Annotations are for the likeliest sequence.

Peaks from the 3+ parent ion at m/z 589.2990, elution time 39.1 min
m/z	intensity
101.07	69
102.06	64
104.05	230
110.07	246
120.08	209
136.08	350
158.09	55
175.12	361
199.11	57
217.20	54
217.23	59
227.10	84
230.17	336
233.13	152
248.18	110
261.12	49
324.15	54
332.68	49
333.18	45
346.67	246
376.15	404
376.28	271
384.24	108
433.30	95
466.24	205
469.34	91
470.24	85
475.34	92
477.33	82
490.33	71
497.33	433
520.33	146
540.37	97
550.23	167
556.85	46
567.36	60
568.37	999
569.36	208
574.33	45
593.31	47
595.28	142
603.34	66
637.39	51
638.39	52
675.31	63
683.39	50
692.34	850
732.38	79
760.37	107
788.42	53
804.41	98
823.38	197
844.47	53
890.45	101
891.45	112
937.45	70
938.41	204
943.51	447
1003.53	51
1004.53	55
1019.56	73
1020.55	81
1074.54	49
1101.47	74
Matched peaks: 175.12 [y1+ +R], 466.24 [y3+ +YQ], 595.28 [y4+ +E], 692.34 [y5+ +P], 346.67 [y5++], 823.38 [y6+ +M], 938.41 [y7+ +D], 1101.47 [y8+ +Y], 384.24 [b2+ +(+229.16)-PG], 497.33 [b3+ +L], 568.37 [b4+ +A], 943.51 [b7+ +PYD], 1074.54 [b8+ +M], 158.09 [y1-NH3+], 675.31 [y5-NH3+], 469.34 [a3+], 540.37 [a4+], 199.11 [int(PE-CO)], 227.10 [int(PE)], 233.13 [int(PY-CO)], 261.12 [int(PY)], 376.15 [int(PYD)], 101.07 [Q immonium], 102.06 [E immonium], 104.05 [M immonium], 136.08 [Y immonium], 230.17 [whole tag]
First choice: (+229.16)-PGLAPYDMPEYQR
Match probability: 0.99
Modified residues: a TMT 6/10/11-plex tag on the N-terminus; Explained intensity: 65%; Bonds covered: 10 of 12; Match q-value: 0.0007; Neutral mass: 1764.875 Da; Residues the ladder does not order: P1-G2, Y11-Q12

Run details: The sample under study is from Rattus norvegicus. Sample details: material: adenohypophysis; multiplexed conditions: negative control and GnRH (gonadorelin) treated. For digestion, trypsin was used. Instrument: Q Exactive HF, HCD.